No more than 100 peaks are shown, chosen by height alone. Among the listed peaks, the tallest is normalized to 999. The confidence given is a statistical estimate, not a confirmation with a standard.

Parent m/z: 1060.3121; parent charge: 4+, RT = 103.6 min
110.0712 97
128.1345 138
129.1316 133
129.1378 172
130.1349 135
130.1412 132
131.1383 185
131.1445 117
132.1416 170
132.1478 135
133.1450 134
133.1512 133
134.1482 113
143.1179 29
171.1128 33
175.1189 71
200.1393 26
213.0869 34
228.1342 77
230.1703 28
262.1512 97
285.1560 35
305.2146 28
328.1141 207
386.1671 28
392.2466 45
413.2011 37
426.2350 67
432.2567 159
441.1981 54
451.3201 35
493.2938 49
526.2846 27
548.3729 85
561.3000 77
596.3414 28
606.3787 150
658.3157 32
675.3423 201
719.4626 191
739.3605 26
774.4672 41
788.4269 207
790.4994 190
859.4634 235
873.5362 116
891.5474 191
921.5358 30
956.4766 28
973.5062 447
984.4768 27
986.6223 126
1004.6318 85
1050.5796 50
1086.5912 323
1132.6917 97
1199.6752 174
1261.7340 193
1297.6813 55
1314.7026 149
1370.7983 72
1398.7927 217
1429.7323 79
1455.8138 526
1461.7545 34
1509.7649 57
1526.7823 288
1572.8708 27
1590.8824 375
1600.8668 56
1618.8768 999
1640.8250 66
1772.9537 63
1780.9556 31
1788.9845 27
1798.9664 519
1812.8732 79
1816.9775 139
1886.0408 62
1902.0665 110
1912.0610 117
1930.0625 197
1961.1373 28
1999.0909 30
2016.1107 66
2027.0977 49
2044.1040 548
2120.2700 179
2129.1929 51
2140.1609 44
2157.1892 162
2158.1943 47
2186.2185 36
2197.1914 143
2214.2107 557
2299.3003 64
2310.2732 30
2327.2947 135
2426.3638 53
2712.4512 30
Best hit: (tmtpro)-STLLATIQEHGYPTINLGIVGDNPDDLLNALNEGISR (0.99)
Bond coverage: 33 of 36
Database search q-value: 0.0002
Protein match: Gephyrin (Gphn, Q03555)
Taxon: Rattus norvegicus
Measured neutral mass: 4237.219 Da
Assigned peaks:
- b(12), 1618.8768
- b(18), 2214.2107
- b(16), 2044.1040
- b(11), 1455.8138
- b(14)-H2O, 1798.9664
- y(9), 973.5062
- a(12), 1590.8824
- y(10), 1086.5912
- y(14), 1526.7823
- y(8), 859.4634
- b(10), 1398.7927
- internal PDD, 328.1141
- y(7), 788.4269
- y(6), 675.3423
- b(15), 1930.0625
- b(9), 1261.7340
- b(4), 719.4626
- b(6), 891.5474
- b(5), 790.4994
- reporter ion, 131.1383
- y(11), 1199.6752
- reporter ion, 129.1378
- reporter ion, 132.1416
- b(17), 2157.1892
- y(4), 432.2567
- b(3), 606.3787
- y(12), 1314.7026
- b(18)-NH3, 2197.1914
- b(14), 1816.9775
- reporter ion, 128.1345
- b(19), 2327.2947
- reporter ion, 130.1349
- reporter ion, 132.1478
- reporter ion, 133.1450
- reporter ion, 133.1512
- reporter ion, 129.1316
- reporter ion, 130.1412
- b(7)-H2O, 986.6223
- b(15)-H2O, 1912.0610
- reporter ion, 131.1445
- b(6)-H2O, 873.5362
- reporter ion, 134.1482
- a(15), 1902.0665
- imm H, 110.0712
- b(8), 1132.6917
- y(2), 262.1512
- b(7), 1004.6318
- y(13), 1429.7323
- y(17), 1812.8732
- internal IN, 228.1342
- y(5), 561.3000
- a(10), 1370.7983
- y(1), 175.1189
- internal PTIN, 426.2350
- y(15), 1640.8250
- a(16), 2016.1107
- a(19), 2299.3003
- y(14)-NH3, 1509.7649
- b(12)-H2O, 1600.8668
- y(12)-NH3, 1297.6813
- internal PDDL, 441.1981
- b(20), 2426.3638
- a(17), 2129.1929
- b(2), 493.2938
- b(17) isotope, 2158.1943
- b(1), 392.2466
- b(17)-NH3, 2140.1609
- a(18), 2186.2185
- internal NLG, 285.1560
- internal PD, 213.0869
- internal LG, 171.1128
- y(6)-NH3, 658.3157
- b(23), 2712.4512
- b(19)-NH3, 2310.2732
- internal LG-CO, 143.1179
- internal VGDN, 386.1671
- y(18)++, 956.4766
- internal PTINLG, 596.3414
- intact tag, 305.2146
- a(14), 1788.9845
- internal IN-CO, 200.1393

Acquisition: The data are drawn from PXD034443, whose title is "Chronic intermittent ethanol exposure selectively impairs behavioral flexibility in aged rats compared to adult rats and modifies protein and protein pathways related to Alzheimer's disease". Sample: Rattus norvegicus. Sample details: material: hippocampus; time: aged (70 weeks old at start); tmt mix: ethanol gavage and water gavage rats; fraction: 7. Proteins were digested with trypsin. The mass spectrometer was Q Exactive HF.